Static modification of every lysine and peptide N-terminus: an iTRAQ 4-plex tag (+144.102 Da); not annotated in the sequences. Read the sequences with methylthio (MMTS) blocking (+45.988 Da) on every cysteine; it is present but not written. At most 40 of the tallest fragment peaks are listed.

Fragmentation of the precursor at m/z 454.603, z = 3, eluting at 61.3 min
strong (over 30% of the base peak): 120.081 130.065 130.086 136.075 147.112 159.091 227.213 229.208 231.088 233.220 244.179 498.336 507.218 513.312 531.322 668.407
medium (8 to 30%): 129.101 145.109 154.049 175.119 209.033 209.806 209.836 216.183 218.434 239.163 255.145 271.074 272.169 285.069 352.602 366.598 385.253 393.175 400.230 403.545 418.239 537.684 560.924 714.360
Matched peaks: tag ion 145.109 | y1 175.119 | a1 216.183 | b1 244.179 | y2-NH3 255.145 | y2 272.169 | y3 385.253 | b3-H2O 400.230 | b3 418.239 | y4 498.336 | b4-H2O 513.312 | b4 531.322 | y6-CH4SO 668.407
Candidate sequences:
1) VSSLVSM(ox)ILPR (prob. 0.99)
Modifications: oxidation on M7
Molecular formula: C57[13C]3H108N15[15N]O17S
Monoisotopic mass: 1360.7870 Da
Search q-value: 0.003
Precursor neutral mass: 1360.787 Da

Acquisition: Species in the dataset: Triticum aestivum and Triticum turgidum subsp. durum. Conditions of this sample: material: wholemeal flour (grain); extract: total extractable protein (50% 1-propanol, Tris-HCl, DTT), tryptic peptides; itraq mix: control cultivar (114, 116) and ATI-silenced line (115, 117). Digestion: trypsin. The peptides were measured on Q Exactive HF.